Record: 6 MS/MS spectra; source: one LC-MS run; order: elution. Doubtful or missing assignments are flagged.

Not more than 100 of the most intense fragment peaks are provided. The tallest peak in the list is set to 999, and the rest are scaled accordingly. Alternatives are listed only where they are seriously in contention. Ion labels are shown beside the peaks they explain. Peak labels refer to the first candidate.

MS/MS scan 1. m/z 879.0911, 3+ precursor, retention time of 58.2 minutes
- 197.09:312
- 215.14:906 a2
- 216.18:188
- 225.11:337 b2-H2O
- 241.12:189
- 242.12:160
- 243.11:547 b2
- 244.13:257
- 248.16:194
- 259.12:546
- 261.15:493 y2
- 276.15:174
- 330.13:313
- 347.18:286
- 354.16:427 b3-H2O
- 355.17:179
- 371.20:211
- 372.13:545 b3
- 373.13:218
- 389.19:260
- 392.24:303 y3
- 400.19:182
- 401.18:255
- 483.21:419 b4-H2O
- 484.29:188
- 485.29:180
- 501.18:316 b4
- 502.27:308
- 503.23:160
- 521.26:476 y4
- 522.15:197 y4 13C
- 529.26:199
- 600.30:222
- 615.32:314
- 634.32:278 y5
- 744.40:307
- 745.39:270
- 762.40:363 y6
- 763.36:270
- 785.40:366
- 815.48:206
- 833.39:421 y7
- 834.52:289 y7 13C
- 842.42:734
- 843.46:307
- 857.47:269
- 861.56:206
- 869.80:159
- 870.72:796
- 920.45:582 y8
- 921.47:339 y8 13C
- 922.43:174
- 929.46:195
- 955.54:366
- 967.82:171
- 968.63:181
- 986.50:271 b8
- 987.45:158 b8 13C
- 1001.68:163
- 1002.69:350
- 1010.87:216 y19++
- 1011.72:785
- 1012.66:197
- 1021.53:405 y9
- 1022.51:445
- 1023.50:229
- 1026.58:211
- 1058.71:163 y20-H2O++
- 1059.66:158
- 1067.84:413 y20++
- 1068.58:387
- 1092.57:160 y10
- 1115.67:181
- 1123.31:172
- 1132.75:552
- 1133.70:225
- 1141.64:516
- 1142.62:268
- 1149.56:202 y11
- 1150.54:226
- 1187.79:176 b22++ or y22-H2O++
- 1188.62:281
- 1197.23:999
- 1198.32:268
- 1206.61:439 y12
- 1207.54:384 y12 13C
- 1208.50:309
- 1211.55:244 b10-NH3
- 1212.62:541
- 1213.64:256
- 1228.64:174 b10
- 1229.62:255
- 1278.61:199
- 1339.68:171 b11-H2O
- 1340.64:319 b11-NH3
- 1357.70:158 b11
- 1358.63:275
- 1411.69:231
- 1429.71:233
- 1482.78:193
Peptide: ELEEISERLEEAGGATSAQIEMNK via the M+1 peak (fair)
Observed mass: 2634.251 Da (M+1 peak)

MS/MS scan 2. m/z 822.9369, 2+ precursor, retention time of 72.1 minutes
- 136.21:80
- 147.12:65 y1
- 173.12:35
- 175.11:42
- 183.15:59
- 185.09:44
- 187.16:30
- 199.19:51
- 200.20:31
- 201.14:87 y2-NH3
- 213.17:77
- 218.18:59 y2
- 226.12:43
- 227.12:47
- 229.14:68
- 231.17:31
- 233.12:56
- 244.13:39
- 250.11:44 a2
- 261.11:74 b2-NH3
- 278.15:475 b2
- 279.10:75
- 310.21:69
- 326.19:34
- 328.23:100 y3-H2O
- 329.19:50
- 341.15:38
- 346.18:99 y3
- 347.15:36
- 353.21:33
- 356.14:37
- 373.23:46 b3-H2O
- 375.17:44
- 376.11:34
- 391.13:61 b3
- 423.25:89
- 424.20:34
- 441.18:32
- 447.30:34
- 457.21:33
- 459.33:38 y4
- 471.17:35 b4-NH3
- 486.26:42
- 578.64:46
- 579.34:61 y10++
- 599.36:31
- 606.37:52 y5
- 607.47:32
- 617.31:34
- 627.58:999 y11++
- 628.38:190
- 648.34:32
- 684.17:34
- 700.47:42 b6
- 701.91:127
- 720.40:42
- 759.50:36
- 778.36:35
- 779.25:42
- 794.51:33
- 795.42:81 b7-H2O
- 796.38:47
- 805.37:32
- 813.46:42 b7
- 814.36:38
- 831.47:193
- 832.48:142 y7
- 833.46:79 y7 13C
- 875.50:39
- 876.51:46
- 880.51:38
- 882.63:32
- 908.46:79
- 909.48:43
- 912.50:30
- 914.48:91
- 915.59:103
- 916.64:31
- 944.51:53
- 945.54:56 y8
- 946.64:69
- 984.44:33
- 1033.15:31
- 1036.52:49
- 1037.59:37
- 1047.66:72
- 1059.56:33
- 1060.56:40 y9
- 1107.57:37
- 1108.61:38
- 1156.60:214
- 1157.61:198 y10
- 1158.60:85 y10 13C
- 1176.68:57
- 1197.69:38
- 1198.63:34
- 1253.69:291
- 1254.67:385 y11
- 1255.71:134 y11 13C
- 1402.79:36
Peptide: YNLPPDLPQ[Deamidated]FIQAK (good)
Modified residues: deamidation on Q9 | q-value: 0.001 | Observed mass: 1643.859 Da | Order not shown by the fragments: Y1-N2, P8-Q9

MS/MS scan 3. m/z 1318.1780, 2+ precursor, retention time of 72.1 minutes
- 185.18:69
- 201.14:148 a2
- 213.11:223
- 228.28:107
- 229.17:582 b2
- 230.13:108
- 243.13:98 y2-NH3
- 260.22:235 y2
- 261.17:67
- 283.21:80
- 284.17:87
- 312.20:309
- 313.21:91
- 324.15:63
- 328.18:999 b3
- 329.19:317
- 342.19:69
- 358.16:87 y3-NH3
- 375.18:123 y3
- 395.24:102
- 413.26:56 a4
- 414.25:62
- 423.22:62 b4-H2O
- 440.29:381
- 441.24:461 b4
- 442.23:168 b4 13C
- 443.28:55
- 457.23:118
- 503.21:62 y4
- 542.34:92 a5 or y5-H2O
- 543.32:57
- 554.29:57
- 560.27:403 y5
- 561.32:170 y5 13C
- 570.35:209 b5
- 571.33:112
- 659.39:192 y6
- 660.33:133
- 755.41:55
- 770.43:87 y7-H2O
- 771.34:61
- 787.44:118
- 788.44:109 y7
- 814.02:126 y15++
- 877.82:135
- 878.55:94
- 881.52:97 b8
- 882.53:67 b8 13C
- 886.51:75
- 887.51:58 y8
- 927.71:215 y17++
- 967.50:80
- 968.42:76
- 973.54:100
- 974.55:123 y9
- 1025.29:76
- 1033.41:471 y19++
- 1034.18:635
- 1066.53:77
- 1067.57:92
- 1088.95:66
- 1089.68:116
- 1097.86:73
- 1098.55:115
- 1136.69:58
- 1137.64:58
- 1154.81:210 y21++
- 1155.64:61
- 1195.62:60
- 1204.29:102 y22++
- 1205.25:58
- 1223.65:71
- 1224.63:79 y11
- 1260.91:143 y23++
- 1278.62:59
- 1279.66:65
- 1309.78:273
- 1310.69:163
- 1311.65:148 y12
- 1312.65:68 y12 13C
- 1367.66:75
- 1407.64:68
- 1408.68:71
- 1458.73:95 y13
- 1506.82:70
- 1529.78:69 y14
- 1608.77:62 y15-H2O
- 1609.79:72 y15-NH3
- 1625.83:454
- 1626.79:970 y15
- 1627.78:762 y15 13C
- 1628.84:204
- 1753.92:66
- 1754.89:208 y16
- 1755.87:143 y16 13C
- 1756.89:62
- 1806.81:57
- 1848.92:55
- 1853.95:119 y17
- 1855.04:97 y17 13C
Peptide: DLVIEPDVKPAFSSYSVQ[Deamidated]VGQDLK (fair); else DLVIEPDVKPAFSSYSVQVGQ[Deamidated]DLK (speculative)
Observed mass: 2634.341 Da

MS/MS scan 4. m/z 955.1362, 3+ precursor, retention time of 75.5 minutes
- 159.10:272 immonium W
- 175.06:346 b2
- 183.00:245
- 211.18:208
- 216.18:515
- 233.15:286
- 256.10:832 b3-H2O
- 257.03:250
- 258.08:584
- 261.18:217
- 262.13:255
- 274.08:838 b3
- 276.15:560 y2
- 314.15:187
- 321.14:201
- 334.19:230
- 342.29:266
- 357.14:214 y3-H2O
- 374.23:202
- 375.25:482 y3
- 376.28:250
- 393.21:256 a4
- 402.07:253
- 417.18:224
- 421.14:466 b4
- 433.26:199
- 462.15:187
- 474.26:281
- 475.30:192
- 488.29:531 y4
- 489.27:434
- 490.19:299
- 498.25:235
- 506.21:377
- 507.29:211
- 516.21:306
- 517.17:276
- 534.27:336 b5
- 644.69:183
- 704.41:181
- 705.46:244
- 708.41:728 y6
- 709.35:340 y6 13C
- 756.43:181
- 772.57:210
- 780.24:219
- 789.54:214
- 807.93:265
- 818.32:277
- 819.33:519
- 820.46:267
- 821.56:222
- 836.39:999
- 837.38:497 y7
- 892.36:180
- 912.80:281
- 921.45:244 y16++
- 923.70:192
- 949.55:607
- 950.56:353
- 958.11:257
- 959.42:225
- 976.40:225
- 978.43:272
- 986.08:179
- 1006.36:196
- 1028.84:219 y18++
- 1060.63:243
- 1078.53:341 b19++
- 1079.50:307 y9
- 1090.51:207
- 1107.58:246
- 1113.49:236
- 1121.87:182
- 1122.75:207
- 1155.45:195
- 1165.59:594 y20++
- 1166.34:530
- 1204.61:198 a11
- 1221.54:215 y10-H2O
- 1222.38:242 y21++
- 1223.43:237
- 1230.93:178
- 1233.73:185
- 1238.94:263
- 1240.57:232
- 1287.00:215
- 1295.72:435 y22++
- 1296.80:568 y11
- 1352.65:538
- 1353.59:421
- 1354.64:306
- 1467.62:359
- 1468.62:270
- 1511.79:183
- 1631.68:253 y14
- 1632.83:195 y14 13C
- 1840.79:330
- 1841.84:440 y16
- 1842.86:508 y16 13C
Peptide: SSVFLSWSKPIYDGGC[Carbamidomethyl]EIQ[Deamidated]GYIVEK (speculative)
Observed mass: 2862.387 Da

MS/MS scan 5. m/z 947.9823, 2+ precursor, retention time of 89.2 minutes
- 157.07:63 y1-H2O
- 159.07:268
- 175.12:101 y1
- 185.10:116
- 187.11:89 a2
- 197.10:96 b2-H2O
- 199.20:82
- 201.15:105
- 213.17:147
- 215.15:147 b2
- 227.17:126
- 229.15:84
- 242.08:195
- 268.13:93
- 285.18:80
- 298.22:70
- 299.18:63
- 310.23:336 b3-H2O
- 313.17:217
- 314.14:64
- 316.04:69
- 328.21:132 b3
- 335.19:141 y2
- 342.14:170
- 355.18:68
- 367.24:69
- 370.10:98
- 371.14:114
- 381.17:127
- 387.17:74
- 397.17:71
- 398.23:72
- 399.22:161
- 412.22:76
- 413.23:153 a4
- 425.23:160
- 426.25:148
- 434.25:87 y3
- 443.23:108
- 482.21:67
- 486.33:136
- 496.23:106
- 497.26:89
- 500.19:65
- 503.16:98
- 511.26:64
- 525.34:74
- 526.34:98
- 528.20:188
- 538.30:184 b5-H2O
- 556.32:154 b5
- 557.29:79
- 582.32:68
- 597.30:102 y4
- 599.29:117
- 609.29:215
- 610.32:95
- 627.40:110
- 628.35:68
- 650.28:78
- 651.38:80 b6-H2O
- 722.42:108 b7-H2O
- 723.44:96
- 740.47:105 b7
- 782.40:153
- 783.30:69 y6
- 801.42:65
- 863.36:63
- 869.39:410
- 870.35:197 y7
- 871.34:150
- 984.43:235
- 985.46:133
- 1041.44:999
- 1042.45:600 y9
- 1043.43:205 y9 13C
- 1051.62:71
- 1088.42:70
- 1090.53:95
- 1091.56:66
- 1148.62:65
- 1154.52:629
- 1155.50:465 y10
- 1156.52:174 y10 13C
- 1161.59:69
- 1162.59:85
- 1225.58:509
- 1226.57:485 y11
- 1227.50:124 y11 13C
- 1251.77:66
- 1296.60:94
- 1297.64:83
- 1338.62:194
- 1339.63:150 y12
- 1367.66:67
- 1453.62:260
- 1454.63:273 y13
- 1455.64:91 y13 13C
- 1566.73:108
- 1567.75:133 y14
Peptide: LTILDLALGDSGQ[Deamidated]YVC[Carbamidomethyl]R (tentative); else LTILDLALGDSGQYVC[Carbamidomethyl]R via the M+1 peak (speculative)
Observed mass: 1893.950 Da

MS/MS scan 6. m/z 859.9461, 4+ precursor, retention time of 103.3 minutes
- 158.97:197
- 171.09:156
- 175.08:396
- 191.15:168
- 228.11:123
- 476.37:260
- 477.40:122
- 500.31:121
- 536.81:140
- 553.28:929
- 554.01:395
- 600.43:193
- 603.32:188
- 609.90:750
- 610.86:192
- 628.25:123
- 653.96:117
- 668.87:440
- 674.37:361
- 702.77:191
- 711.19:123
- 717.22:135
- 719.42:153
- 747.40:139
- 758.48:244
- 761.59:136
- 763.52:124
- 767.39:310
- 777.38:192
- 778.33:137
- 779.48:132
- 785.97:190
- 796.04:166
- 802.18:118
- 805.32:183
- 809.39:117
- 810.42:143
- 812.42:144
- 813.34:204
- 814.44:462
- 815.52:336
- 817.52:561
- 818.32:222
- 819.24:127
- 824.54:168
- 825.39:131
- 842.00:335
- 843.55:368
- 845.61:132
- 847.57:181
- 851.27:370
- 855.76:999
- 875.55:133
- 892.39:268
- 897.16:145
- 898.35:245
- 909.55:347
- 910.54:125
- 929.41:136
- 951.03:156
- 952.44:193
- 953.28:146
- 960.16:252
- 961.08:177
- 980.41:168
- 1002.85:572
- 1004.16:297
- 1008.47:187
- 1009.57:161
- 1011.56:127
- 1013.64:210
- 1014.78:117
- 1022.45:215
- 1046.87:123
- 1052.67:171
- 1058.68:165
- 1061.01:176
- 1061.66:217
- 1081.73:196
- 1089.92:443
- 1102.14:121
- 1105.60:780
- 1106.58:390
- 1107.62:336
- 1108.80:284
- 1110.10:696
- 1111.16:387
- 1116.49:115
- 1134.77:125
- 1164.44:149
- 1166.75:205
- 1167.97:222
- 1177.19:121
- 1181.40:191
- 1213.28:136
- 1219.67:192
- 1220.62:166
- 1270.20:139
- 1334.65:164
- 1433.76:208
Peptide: unidentified
Observed mass: 3435.755 Da

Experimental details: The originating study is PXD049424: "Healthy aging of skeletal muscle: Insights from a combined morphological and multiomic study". The sample is from Homo sapiens. Sample conditions: material: skeletal muscle biopsy; clinical group: healthy (no neuromuscular disorder); extract: whole tissue protein lysate, tryptic digest. Proteins were subjected to digestion with trypsin. Setup: Orbitrap Fusion Lumos, HCD. Low-resolution MS/MS; allow 0.5 m/z on fragment masses.